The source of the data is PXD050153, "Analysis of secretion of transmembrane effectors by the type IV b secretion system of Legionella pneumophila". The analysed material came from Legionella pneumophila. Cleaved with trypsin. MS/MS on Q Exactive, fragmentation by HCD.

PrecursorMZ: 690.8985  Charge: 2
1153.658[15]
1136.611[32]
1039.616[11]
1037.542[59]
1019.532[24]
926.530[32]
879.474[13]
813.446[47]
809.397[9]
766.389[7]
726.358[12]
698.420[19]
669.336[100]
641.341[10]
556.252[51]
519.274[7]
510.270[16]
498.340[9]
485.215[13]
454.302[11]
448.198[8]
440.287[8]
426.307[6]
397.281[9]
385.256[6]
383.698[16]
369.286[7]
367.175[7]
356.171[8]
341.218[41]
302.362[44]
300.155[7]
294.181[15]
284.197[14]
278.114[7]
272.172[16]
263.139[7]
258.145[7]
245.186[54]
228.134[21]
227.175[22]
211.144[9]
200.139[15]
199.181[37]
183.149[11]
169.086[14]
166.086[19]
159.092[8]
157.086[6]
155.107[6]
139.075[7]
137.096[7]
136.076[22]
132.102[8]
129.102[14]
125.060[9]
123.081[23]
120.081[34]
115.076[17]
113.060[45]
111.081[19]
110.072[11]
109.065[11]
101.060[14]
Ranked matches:
1. AFHEALPLTGVIL - 99%
Mods: none
Chemical formula: C66H105N15O17
Theoretical neutral mass: 1379.7813 Da
Mass error: +0.8 ppm
Protein match: Signal recognition particle protein (ffh, A0AAP3HFS4)
Residues: 235-247
Taxon: Legionella pneumophila
Observed mass: 1379.782 Da
Peptide ends: one end was not made by the enzyme
Stretches of unproven order: A1-H3, T9-G10
Explained peaks:
* 110.072 = imm H
* 120.081 = imm F
* 132.102 = y1
* 227.175 = y2-H2O
* 245.186 = y2
* 258.145 = internal-TGV
* 356.171 = b3
* 383.698 = b7 2+
* 485.215 = b4
* 510.270 = b10-H2O 2+
* 519.274 = b10 2+
* 556.252 = b5
* 641.341 = a6
* 669.336 = b6
* 766.389 = b7
* 879.474 = b8
* 1019.532 = b10-H2O
* 1037.542 = b10
* 1136.611 = b11